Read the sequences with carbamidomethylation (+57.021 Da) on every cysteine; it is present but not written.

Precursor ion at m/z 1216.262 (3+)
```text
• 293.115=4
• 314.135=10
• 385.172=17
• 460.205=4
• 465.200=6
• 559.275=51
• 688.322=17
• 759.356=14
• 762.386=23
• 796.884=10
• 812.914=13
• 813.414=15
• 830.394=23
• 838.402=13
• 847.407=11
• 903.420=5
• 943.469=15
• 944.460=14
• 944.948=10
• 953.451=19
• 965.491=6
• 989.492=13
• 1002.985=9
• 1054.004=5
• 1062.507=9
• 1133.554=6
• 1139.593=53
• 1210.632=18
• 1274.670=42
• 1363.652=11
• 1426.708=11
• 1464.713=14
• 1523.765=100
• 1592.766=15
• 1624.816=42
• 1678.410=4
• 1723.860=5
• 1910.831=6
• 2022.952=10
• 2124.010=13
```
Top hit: EYVESQLQRTETGATETVTPSEAPVLAAEPEADK
Estimated confidence: near certain, 98%
Formula: C155H248N40O61 | Calculated mass: 3645.7534 Da | Protein: Thioredoxin domain-containing protein 5 (TXNDC5, Q8NBS9) | Location: 288-321 | Protein's organism: Homo sapiens | Observed mass: 3645.764 Da | Residues the ladder does not order: E1-Y2, V3-R9, T10-E11, G13-A14, E16-T17, S21-E22, P24-V25, P30-K34
Peak labels: y5 = 559.275 | y6 = 688.322 | y7 = 759.356 | y8 = 830.394 | y9 = 943.469 | y11 = 1139.593 | y12 = 1210.632 | y14 = 1426.708 | y15 = 1523.765 | y15 2+ = 762.386 | y16 = 1624.816 | y16 2+ = 812.914 | y17 = 1723.860 | b2 = 293.115 | b9 = 1133.554 | b11 = 1363.652 | b12 = 1464.713 | b14 = 1592.766 | b14 2+ = 796.884 | b15 2+ = 847.407 | b18 = 2022.952 | b19 = 2124.010 | b19 2+ = 1062.507 | b15-H2O 2+ = 838.402 | b16-NH3 2+ = 903.420 | b17-H2O 2+ = 953.451 | b18-H2O 2+ = 1002.985 | b19-NH3 2+ = 1054.004 | PSE internal = 314.135 | PSEA internal = 385.172 | y16 2+ isotope = 813.414

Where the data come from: Species of origin: Homo sapiens. Proteolysis was carried out with trypsin. Peptides were fragmented with HCD.